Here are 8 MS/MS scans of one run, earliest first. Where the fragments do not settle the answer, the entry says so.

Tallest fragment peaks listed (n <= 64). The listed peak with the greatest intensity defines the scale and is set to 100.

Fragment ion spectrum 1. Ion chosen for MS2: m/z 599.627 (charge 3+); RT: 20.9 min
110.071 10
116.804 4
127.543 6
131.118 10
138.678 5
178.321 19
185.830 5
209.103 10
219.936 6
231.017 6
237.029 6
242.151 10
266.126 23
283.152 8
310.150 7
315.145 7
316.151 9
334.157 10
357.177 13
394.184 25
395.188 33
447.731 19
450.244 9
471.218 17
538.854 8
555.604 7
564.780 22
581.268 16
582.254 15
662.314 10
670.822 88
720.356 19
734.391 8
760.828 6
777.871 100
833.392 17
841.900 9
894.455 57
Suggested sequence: LQDVPDNDQQQSRPR with an M+1 precursor
Assignment confidence: 90%
Elemental formula: C72H118N26O28
Intensity explained: 45%
What each peak is: y7(2+) 450.244 | y9(2+) 564.780 | y11(2+) 670.822 | y12(2+) 720.356 | y13(2+) 777.871 | y14(2+) 841.900 | b2 242.151 | b3 357.177 | y11-17(2+) 662.314 | y14-17(2+) 833.392

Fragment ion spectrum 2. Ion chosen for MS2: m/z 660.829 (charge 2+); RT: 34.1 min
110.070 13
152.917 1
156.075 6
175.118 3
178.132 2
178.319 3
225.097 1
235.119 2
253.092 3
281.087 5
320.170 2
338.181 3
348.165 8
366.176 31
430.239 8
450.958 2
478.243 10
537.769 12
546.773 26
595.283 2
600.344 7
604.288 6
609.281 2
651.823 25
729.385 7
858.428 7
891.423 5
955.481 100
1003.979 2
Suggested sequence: LDHPEEGLPASR
Assignment confidence: 99%
Elemental formula: C56H89N17O20
Intensity explained: 92%
What each peak is: y1 175.118 | y4 430.239 | y6 600.344 | y7 729.385 | y8 858.428 | y9 955.481 | y9(2+) 478.243 | y10(2+) 546.773 | y11(2+) 604.288 | b3 366.176 | b8 891.423 | y10-18(2+) 537.769 | y11-18(2+) 595.283 | b3-18 348.165 | a3 338.181 | p-18(2+) 651.823 | internal DH-28 225.097 | internal HP 235.119 | internal DH 253.092 | H immonium 110.070

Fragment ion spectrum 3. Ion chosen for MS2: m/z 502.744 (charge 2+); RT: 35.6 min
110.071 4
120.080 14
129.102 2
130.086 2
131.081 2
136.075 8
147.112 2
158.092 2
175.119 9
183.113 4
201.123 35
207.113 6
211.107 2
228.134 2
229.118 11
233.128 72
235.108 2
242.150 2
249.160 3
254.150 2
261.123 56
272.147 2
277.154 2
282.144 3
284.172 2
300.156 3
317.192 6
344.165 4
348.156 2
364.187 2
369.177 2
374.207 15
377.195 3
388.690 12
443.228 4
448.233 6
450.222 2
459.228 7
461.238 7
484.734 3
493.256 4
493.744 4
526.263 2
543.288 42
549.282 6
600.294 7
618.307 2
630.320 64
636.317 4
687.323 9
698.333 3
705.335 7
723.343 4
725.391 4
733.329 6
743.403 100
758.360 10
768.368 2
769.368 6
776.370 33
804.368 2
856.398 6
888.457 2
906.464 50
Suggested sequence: DLASS[Dehydrated]TAAMR
Assignment confidence: 60%
Next best: DLAS[Dehydrated]STAAMR (25%)
What each peak is, taking the likeliest candidate: y1 175.119 | y3 377.195 | y4 448.233 | y5 549.282 | y6 618.307 | y7 705.335 | y8 776.370 | y8(2+) 388.690 | b2 229.118 | b3 300.156 | y1-17 158.092 | y6-18 600.294 | y7-18 687.323 | y7-18(2+) 344.165 | y8-18 758.360 | b2-18 211.107 | b3-18 282.144 | b4-18 369.177 | a2 201.123 | p-18(2+) 493.744

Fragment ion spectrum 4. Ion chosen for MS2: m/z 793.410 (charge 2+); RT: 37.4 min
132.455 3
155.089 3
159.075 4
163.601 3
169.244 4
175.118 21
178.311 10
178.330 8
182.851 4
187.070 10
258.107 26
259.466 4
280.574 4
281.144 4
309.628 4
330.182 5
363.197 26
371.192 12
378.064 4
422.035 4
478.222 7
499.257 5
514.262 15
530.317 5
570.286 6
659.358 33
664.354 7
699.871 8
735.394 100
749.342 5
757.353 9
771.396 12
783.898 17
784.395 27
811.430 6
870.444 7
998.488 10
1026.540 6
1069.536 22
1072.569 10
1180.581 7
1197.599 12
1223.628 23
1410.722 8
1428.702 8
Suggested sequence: DAALQAQIDEAQRR with an M+1 precursor
Assignment confidence: 99%
Elemental formula: C64H109N23O24
Intensity explained: 66%
What each peak is: y1 175.118 | y4 530.317 | y5 659.358 | y11(2+) 664.354 | y12(2+) 699.871 | y13(2+) 735.394 | b2 187.070 | b3 258.107 | b4 371.192 | b5 499.257 | b6 570.286 | b8 811.430 | b13 1410.722 | y6-17 757.353 | y7-17 870.444 | y8-17 998.488 | y9-17 1069.536 | y10-17 1197.599 | a2 159.075 | p-18(2+) 783.898 | p-17(2+) 784.395

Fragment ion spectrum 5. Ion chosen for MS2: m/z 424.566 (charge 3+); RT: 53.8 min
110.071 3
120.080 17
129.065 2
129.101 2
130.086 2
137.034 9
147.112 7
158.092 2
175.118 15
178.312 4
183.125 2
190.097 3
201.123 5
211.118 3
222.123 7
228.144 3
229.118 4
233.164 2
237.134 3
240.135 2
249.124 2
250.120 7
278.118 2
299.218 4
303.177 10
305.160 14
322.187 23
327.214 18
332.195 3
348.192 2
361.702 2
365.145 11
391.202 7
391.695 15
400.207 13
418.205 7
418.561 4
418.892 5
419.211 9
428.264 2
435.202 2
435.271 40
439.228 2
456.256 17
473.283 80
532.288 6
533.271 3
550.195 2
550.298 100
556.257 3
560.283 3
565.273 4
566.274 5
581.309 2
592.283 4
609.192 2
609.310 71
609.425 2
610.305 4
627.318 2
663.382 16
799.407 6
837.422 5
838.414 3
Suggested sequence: none found

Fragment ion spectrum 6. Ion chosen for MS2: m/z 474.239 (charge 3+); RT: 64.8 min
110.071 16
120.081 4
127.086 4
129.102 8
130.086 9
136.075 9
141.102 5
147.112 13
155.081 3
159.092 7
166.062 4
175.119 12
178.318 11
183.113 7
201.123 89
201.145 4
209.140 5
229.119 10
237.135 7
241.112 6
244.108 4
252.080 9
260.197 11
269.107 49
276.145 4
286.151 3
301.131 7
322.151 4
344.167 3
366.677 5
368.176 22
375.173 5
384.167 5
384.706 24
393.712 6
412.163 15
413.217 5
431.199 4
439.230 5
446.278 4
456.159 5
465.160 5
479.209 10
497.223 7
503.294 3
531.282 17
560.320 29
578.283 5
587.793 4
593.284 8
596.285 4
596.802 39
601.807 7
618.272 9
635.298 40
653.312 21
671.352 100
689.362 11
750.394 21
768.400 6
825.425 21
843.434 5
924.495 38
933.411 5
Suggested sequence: DLMHVGPE[Dehydrated]GGWIK
Assignment confidence: 70%
What each peak is: y1 147.112 | y2 260.197 | y3 446.278 | y4 503.294 | y5 560.320 | y6 671.352 | y7 768.400 | y7(2+) 384.706 | y8 825.425 | y8(2+) 413.217 | y9 924.495 | y10(2+) 531.282 | y11(2+) 596.802 | b2 229.119 | b4 497.223 | b5 596.285 | b6 653.312 | b8(2+) 431.199 | y1-18 129.102 | y1-17 130.086 | y7-18 750.394 | y11-18(2+) 587.793 | b4-18 479.209 | b5-18 578.283 | b6-18 635.298 | b7-18(2+) 366.677 | a2 201.123 | internal GP-28 127.086 | internal GP 155.081 | internal HV-28 209.140 | internal HV 237.135 | internal MH-28 241.112 | internal GW 244.108 | internal MH 269.107 | internal GGW 301.131 | internal MHV 368.176 | internal E[Dehydrated]GGW 412.163 | H immonium 110.071 | W immonium 159.092

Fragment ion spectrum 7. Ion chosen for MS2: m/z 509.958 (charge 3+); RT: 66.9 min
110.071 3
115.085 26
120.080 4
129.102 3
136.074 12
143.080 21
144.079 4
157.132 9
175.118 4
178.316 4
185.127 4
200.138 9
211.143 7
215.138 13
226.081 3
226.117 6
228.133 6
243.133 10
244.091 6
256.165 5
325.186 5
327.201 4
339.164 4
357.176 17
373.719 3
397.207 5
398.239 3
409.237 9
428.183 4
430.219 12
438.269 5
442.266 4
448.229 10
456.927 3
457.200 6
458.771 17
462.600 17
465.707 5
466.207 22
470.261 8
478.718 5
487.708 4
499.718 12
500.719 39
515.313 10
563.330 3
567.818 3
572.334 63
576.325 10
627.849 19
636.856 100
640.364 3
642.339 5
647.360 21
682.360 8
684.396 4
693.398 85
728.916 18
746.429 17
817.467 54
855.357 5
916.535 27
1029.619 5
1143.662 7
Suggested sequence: AALENLVAVAKW[Oxidation]AR
Assignment confidence: 75%
What each peak is: y1 175.118 | y3 448.229 | y4 576.325 | y5 647.360 | y6 746.429 | y6(2+) 373.719 | y7 817.467 | y7(2+) 409.237 | y8 916.535 | y8(2+) 458.771 | y9 1029.619 | y9(2+) 515.313 | y10 1143.662 | y10(2+) 572.334 | y11(2+) 636.856 | y12(2+) 693.398 | y12(3+) 462.600 | y13(2+) 728.916 | b2 143.080 | b3 256.165 | y3-18 430.219 | y11-18(2+) 627.849 | y12-18(2+) 684.396 | a2 115.085 | internal AL-28 157.132 | internal AL 185.127 | internal AK 200.138 | internal LE-28 215.138 | internal EN-18 226.081 | internal NL 228.133 | internal LE 243.133 | internal EN 244.091 | internal NLV 327.201 | internal LEN-18 339.164 | internal LEN 357.176 | internal NLVA 398.239 | internal LENL 470.261

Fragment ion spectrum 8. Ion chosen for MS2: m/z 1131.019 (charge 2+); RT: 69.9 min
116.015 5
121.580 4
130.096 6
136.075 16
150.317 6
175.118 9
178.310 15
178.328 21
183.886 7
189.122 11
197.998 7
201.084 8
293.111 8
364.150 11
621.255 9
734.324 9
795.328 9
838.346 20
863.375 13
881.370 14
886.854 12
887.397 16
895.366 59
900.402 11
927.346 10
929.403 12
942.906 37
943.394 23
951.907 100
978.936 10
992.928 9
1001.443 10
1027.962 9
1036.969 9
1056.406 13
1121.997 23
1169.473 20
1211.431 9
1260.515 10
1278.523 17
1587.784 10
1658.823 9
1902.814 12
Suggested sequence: EAYEQLEYHDPNADNLVAAV
Assignment confidence: 99%
Elemental formula: C99H145N25O36
Intensity explained: 61%
What each peak is: y2 189.122 | b2 201.084 | b3 364.150 | b5 621.255 | b7 863.375 | b10 1278.523 | b14(2+) 838.346 | b15(2+) 895.366 | b16 1902.814 | b16(2+) 951.907 | b17(2+) 1001.443 | b18(2+) 1036.969 | b10-18 1260.515 | b15-17(2+) 886.854 | b16-18(2+) 942.906 | b16-17(2+) 943.394 | b17-17(2+) 992.928 | b18-18(2+) 1027.962 | internal YE 293.111 | Y immonium 136.075

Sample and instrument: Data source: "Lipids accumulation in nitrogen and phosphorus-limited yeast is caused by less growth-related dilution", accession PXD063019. Species in the dataset: Yarrowia lipolytica and Rhodotorula toruloides. Experimental condition: strain: IFO0880; material: cells; method: label-free data-dependent acquisition, Orbitrap Fusion Lumos. enzyme=trypsin. Method used for fragmentation: HCD.